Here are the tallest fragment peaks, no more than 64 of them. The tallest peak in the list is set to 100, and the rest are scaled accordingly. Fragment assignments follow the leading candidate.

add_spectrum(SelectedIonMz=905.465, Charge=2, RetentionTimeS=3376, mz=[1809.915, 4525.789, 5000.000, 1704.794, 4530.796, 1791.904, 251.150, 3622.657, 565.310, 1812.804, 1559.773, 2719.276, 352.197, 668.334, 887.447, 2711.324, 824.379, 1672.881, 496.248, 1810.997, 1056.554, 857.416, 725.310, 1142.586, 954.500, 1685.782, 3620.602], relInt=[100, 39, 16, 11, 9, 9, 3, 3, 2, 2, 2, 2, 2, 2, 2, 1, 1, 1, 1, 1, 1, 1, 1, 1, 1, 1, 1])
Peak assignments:
  565.310 y4
  954.500 y7 +FLE
  1142.586 y9 +ST
  1559.773 y14
  251.150 b2 +HL
  352.197 b3 +T
  496.248 b5 +GS
  668.334 b7 +TA
  1809.915 parent
Peptide: HLTGSTASTFLEYVQR
Match probability: 90%
Mods: none
Elemental formula: C80H124N22O26
Theoretical neutral mass: 1808.9057 Da
Bond coverage: 6 of 15

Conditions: The specimen is from Adineta vaga. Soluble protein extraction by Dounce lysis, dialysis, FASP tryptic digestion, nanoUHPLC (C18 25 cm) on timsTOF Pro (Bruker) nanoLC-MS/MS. Conditions of this sample: material: whole animal soluble protein extract. Peptides were produced with trypsin as the protease. These spectra were measured on timsTOF Pro.